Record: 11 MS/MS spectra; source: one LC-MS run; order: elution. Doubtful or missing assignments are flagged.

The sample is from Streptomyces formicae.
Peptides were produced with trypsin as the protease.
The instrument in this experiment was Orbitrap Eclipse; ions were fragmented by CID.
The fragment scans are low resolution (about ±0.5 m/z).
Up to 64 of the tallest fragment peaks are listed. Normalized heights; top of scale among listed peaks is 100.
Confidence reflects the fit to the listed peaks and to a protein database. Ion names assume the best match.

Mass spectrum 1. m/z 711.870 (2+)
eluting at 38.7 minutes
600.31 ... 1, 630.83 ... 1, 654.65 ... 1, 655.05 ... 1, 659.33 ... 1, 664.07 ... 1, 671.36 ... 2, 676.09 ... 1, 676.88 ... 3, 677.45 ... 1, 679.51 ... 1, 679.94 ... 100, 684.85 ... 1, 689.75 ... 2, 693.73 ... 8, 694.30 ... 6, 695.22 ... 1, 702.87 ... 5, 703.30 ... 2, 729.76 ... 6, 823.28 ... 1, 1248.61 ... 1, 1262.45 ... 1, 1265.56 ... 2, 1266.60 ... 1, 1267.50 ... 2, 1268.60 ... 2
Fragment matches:
* 702.87 = parent-H2O²⁺
Putative peptide: [TMTpro]-NEM[Oxidation]QPGTGIR
ID confidence: very likely
Other candidates: none in contention
PTMs: a TMTpro tag on the N-terminus and oxidation on M3
Backbone bonds with an ion: 0 of 9
Observed mass: 1421.725 Da

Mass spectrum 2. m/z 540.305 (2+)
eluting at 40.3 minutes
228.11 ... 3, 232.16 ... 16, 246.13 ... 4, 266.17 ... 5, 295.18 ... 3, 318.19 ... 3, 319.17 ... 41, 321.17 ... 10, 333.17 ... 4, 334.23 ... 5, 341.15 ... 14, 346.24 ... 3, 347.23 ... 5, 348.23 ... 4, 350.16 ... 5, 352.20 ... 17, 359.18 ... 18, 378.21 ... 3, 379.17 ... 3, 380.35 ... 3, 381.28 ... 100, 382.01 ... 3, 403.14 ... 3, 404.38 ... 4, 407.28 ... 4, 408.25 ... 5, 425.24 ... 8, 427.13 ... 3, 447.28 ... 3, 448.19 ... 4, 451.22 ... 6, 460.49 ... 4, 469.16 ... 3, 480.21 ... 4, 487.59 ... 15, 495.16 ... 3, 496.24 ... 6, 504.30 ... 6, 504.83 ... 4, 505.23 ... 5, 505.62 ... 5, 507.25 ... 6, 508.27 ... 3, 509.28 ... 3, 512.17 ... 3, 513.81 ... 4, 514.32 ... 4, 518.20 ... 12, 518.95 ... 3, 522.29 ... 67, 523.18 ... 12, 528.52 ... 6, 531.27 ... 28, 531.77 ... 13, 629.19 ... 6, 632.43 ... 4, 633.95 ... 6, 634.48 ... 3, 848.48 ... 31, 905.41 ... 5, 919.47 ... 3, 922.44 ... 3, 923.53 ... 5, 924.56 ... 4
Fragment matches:
* 232.16 = y2 +GR
* 347.23 = y3 +D
* 448.19 = y4 +T
* 404.38 = b1 +[TMTpro]-V
* 632.43 = b3 +VE
* 848.48 = b5 +TD
* 905.41 = b6 +G
* 531.27 = parent-H2O²⁺
Putative peptide: [TMTpro]-VVETDGR
ID confidence: likely
Other candidates: [TMTpro]-VDLSEGR, long shot
Observed mass: 1078.595 Da

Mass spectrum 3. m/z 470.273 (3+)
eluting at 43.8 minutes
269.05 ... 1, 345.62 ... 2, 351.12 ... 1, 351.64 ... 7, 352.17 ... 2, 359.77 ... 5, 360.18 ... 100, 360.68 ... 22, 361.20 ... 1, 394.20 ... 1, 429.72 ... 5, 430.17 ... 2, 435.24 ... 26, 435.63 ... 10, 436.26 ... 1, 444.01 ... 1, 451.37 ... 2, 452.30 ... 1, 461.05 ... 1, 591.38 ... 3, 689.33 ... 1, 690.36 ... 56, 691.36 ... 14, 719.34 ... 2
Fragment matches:
* 451.37 = y1 +K[TMTpro]
* 360.18 = y4²⁺ +PGN
* 591.38 = b4
* 690.36 = b5 +V
* 345.62 = b5²⁺
* 691.36 = b5 13C
Putative peptide: [TMTpro]-DGGGVPGNK[TMTpro]
ID confidence: very likely
Other candidates: none in contention
PTMs: a TMTpro tag on the N-terminus and a TMTpro tag on K9
Backbone bonds with an ion: 3 of 8
Observed mass: 1407.797 Da

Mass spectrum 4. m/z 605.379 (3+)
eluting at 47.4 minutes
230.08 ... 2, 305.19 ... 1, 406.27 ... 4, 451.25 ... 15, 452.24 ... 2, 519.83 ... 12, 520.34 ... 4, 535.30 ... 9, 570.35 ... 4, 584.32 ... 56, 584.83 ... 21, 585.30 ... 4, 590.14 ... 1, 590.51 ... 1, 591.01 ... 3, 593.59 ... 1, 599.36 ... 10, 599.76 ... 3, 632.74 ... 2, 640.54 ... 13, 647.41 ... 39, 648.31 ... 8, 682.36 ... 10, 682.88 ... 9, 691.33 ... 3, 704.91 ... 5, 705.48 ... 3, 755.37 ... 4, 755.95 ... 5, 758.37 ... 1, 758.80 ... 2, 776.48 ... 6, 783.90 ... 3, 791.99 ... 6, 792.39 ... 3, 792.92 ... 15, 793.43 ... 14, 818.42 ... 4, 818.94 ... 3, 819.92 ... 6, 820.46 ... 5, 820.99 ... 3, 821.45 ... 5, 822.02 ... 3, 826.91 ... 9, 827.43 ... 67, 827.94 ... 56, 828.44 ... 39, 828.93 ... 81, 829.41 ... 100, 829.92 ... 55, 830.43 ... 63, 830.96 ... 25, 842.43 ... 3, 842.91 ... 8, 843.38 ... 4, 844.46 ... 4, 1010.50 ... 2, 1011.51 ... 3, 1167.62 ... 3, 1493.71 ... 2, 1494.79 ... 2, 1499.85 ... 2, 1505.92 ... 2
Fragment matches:
* 451.25 = y1 +K[TMTpro]
* 647.41 = y3 +PV
* 776.48 = y4 +E
* 640.54 = y6²⁺ +AK[TMTpro]
* 704.91 = y7²⁺ +E
* 406.27 = b1 +[TMTpro]-T
* 535.30 = b2 +E
* 519.83 = b4²⁺ +AK[TMTpro]
* 1167.62 = b5 +E
* 584.32 = b5²⁺
* 682.36 = b7²⁺ +PV
* 599.36 = parent-H2O³⁺
* 452.24 = y1 13C
* 648.31 = y3 13C
Putative peptide: [TMTpro]-TEAK[TMTpro]EPVK[TMTpro]
ID confidence: near certain
Other candidates: none in contention
PTMs: a TMTpro tag on the N-terminus, a TMTpro tag on K4 and a TMTpro tag on K8
Backbone bonds with an ion: 5 of 7
Observed mass: 1813.115 Da

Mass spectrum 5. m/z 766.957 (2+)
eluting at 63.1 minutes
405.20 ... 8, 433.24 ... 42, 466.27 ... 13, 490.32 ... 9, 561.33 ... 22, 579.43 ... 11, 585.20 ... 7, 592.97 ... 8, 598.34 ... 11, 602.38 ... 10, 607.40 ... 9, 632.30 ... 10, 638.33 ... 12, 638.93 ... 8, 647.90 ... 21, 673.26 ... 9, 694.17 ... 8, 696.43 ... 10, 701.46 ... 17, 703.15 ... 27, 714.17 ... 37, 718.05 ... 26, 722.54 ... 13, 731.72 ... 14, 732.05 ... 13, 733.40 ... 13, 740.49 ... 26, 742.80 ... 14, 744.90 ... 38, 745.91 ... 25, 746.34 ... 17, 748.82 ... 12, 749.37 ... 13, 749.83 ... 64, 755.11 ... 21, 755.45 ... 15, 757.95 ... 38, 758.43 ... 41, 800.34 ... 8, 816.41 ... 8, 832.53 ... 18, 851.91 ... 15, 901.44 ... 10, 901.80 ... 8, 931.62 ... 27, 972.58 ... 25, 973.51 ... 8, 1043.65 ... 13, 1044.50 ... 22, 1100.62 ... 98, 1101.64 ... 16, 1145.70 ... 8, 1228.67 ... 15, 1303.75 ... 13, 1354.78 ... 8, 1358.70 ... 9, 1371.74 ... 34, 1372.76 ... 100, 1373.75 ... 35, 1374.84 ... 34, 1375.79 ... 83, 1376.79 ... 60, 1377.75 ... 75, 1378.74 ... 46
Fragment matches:
* 602.38 = y6
* 701.46 = y7 +V
* 800.34 = y8 +V
* 901.44 = y9 +T
* 972.58 = y10 +A
* 1043.65 = y11 +A
* 1100.62 = y12 +G
* 433.24 = b1 +[TMTpro]-Q
* 490.32 = b2 +G
* 561.33 = b3 +A
* 632.30 = b4 +A
* 733.40 = b5 +T
* 832.53 = b6 +V
* 931.62 = b7 +V
* 1044.50 = b8 +L
* 1145.70 = b9 +T
* 1358.70 = b12 +GGV
* 585.20 = y6-NH3
* 405.20 = a1
* 758.43 = parent-H2O²⁺
* 973.51 = y10 13C
* 1101.64 = y12 13C
Putative peptide: [TMTpro]-QGAATVVLTGGVR
ID confidence: near certain
Other candidates: none in contention
PTMs: a TMTpro tag on the N-terminus
Backbone bonds with an ion: 10 of 12
Observed mass: 1531.899 Da

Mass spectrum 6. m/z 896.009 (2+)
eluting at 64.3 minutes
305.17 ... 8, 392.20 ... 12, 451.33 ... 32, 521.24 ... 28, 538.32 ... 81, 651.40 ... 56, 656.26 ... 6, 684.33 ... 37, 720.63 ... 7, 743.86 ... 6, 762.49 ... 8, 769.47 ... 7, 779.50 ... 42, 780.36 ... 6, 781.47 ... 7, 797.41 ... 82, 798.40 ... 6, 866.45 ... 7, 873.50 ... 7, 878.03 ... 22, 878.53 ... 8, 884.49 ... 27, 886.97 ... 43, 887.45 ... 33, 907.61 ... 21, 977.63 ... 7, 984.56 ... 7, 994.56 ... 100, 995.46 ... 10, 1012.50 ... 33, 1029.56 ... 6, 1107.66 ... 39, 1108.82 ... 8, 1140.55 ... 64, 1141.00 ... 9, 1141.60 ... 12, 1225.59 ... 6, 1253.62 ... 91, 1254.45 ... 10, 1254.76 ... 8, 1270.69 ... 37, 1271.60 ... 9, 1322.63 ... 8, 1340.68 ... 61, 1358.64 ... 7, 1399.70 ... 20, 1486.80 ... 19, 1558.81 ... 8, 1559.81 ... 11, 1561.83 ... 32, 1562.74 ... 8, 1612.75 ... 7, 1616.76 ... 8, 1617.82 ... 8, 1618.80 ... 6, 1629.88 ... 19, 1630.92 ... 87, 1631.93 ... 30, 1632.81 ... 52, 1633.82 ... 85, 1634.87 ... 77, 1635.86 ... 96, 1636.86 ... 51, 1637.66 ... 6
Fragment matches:
* 451.33 = y1 +K[TMTpro]
* 538.32 = y2 +S
* 651.40 = y3 +L
* 779.50 = y4 +Q
* 907.61 = y5 +Q
* 994.56 = y6 +S
* 1107.66 = y7 +L
* 1270.69 = y8 +Y
* 1399.70 = y9 +E
* 392.20 = b1 +[TMTpro]-S
* 521.24 = b2 +E
* 684.33 = b3 +Y
* 797.41 = b4 +L
* 884.49 = b5 +S
* 1012.50 = b6 +Q
* 1140.55 = b7 +Q
* 1253.62 = b8 +L
* 1340.68 = b9 +S
* 762.49 = y4-NH3
* 977.63 = y6-NH3
* 866.45 = b5-H2O
* 1322.63 = b9-H2O
* 656.26 = a3
* 769.47 = a4
* 984.56 = a6
* 1225.59 = a8
* 886.97 = parent-H2O²⁺
* 798.40 = b4 13C
* 1108.82 = y7 13C
* 1254.45 = b8 13C
* 1271.60 = y8 13C
Putative peptide: [TMTpro]-SEYLSQQLSK[TMTpro]
ID confidence: near certain
Other candidates: none in contention
PTMs: a TMTpro tag on the N-terminus and a TMTpro tag on K10
Backbone bonds with an ion: 9 of 9
Observed mass: 1790.003 Da

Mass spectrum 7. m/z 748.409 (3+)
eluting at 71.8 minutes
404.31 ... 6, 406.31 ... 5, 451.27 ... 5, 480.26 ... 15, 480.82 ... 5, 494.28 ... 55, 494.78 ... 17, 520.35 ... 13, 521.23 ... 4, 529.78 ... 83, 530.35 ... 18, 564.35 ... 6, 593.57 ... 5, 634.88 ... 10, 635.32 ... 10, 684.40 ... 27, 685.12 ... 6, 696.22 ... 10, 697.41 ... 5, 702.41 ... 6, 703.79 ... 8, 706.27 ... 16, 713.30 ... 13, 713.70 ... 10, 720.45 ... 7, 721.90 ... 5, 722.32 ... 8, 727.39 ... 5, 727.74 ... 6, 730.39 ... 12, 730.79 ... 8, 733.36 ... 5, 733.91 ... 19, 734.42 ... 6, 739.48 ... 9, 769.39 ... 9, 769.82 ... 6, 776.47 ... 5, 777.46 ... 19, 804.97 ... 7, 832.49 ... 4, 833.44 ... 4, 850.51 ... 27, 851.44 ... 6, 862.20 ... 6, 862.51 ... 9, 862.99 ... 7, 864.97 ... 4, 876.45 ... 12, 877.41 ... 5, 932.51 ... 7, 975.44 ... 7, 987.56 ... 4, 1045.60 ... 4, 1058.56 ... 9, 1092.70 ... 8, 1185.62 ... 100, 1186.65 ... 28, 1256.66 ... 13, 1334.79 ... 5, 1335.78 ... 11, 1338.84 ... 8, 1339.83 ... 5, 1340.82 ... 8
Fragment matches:
* 520.35 = y5
* 635.32 = y6 +D
* 706.27 = y7 +A
* 777.46 = y8 +A
* 876.45 = y9 +V
* 975.44 = y10 +V
* 1185.62 = y12 +PL
* 593.57 = y12²⁺
* 1256.66 = y13 +A
* 406.31 = b1 +[TMTpro]-T
* 850.51 = b5
* 987.56 = b6 +H
* 494.28 = b6²⁺
* 1058.56 = b7 +A
* 529.78 = b7²⁺
* 634.88 = b9²⁺ +PL
* 684.40 = b10²⁺ +V
* 733.91 = b11²⁺ +V
* 769.39 = b12²⁺ +A
* 804.97 = b13²⁺ +A
* 862.51 = b14²⁺ +D
* 832.49 = b5-H2O
* 521.23 = y5 13C
* 851.44 = b5 13C
* 877.41 = y9 13C
* 1186.65 = y12 13C
Putative peptide: [TMTpro]-TPVTFHAPLVVAADGNSSR
ID confidence: near certain
Other candidates: none in contention
PTMs: a TMTpro tag on the N-terminus
Backbone bonds with an ion: 10 of 18
Observed mass: 2242.205 Da

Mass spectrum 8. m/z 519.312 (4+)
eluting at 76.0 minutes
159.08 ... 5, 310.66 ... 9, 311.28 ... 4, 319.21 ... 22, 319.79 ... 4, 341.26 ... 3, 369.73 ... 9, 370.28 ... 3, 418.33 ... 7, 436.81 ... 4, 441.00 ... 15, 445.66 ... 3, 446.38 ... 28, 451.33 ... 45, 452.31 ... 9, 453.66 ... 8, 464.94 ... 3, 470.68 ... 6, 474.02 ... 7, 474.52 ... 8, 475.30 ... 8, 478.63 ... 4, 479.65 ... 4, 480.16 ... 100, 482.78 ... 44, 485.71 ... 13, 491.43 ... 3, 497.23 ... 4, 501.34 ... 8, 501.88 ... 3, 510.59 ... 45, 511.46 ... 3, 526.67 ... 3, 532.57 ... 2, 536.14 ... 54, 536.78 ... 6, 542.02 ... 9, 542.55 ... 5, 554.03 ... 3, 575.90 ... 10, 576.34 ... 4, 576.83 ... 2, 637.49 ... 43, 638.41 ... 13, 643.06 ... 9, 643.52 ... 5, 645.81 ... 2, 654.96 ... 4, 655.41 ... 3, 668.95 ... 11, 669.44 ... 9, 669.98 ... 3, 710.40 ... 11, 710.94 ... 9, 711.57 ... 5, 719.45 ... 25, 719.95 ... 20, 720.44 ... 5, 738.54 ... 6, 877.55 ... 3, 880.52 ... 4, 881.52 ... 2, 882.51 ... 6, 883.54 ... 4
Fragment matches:
* 451.33 = y1 +K[TMTpro]
* 637.49 = y2 +W
* 319.21 = y2²⁺
* 738.54 = y3 +T
* 369.73 = y3²⁺
* 418.33 = b1 +[TMTpro]-L
* 575.90 = b5²⁺
* 668.95 = b6²⁺ +W
* 719.45 = b7²⁺ +T
* 710.40 = b7-H2O²⁺
* 159.08 = immonium W
* 452.31 = y1 13C
* 638.41 = y2 13C
Putative peptide: [TMTpro]-LK[TMTpro]EGNWTWK[TMTpro]
ID confidence: very likely
Other candidates: none in contention
PTMs: a TMTpro tag on the N-terminus, a TMTpro tag on K2 and a TMTpro tag on K9
Backbone bonds with an ion: 5 of 8
Observed mass: 2073.219 Da

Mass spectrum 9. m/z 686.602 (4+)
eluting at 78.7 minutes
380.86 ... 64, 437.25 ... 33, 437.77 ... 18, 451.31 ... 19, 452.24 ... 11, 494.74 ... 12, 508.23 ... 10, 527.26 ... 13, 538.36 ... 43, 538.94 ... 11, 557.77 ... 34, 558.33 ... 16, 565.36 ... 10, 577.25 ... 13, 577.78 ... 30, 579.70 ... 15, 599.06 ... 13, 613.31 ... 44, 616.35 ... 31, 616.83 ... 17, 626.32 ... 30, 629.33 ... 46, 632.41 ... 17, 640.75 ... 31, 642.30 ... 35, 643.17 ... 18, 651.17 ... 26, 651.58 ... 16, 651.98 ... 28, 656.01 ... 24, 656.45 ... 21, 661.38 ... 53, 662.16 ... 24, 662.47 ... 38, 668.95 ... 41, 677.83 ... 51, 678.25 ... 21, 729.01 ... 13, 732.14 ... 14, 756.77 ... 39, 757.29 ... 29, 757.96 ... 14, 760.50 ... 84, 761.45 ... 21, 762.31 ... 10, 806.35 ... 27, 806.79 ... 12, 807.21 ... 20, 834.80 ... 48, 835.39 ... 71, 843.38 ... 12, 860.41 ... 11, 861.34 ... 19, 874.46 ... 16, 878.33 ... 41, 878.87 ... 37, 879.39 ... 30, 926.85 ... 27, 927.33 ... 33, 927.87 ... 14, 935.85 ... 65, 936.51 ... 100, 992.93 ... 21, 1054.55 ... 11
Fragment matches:
* 437.25 = y3 +FDR
* 642.30 = y11²⁺
* 756.77 = y13²⁺ +DD
* 806.35 = y14²⁺ +V
* 834.80 = y15²⁺ +G
* 878.33 = y16²⁺ +S
* 935.85 = y17²⁺ +D
* 992.93 = y18²⁺ +L
* 661.38 = b4
* 760.50 = b5 +V
* 761.45 = b5 13C
Putative peptide: [TMTpro]-VTVGVLDSGVDDTHPDIAPNFDR
ID confidence: very likely
Other candidates: none in contention
PTMs: a TMTpro tag on the N-terminus
Backbone bonds with an ion: 9 of 22
Observed mass: 2742.379 Da

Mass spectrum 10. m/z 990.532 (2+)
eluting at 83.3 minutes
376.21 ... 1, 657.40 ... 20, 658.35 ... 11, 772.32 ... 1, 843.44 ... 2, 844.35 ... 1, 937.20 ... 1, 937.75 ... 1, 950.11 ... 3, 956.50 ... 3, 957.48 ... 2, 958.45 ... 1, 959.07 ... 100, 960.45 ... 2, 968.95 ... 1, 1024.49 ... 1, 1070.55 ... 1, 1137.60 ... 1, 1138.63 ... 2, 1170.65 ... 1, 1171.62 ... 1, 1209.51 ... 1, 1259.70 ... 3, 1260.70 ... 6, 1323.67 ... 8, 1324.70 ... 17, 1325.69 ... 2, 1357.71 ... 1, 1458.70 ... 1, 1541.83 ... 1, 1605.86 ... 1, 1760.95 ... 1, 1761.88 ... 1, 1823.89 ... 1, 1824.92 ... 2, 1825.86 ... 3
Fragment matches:
* 657.40 = y7
* 956.50 = y10 +LAD
* 376.21 = b1 +[TMTpro]-A
* 1024.49 = b6
* 1137.60 = b7 +L
* 1323.67 = b9 +AD
* 1605.86 = b13
* 658.35 = y7 13C
* 957.48 = y10 13C
Putative peptide: [TMTpro]-AM[Oxidation]TWTLLADGPAGTVR
ID confidence: very likely
Other candidates: none in contention
PTMs: a TMTpro tag on the N-terminus and oxidation on M2
Backbone bonds with an ion: 5 of 15
Observed mass: 1979.049 Da

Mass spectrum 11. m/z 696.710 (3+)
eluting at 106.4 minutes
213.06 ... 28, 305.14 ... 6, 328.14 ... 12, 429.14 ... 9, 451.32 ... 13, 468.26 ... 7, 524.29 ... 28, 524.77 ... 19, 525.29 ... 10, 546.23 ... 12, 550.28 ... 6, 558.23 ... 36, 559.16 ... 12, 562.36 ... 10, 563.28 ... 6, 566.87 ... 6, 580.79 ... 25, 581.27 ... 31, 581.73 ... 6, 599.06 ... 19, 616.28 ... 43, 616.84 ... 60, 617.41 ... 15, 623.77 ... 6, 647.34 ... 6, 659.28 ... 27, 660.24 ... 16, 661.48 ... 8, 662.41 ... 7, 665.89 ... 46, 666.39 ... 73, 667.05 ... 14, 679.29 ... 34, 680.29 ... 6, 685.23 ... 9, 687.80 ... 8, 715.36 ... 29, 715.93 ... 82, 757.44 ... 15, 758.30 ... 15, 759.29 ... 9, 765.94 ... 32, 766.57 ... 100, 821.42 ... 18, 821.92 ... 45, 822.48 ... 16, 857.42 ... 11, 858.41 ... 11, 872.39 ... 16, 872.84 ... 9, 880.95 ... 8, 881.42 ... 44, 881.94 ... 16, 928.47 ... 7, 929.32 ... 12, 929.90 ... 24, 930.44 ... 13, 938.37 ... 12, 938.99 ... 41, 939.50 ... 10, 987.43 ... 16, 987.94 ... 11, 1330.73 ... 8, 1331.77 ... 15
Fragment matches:
* 213.06 = y2 +PP
* 328.14 = y3 +D
* 429.14 = y4 +T
* 558.23 = y5 +E
* 758.30 = y7 +VT
* 857.42 = y8 +V
* 928.47 = y9 +A
* 562.36 = b2 +[TMTpro]-EQ
* 616.84 = b8²⁺
* 1330.73 = b9 +V
* 665.89 = b9²⁺
* 715.36 = b10²⁺ +V
* 765.94 = b11²⁺ +T
* 881.42 = b13²⁺ +ET
* 938.99 = b14²⁺ +D
* 987.43 = b15²⁺ +P
* 821.42 = b12-H2O²⁺
* 659.28 = y6 or b3
* 559.16 = y5 13C
* 759.29 = y7 13C
Putative peptide: [TMTpro]-EQPFQLLAVVTETDPP
ID confidence: very likely
Other candidates: none in contention
PTMs: a TMTpro tag on the N-terminus
Backbone bonds with an ion: 10 of 15
Observed mass: 2087.108 Da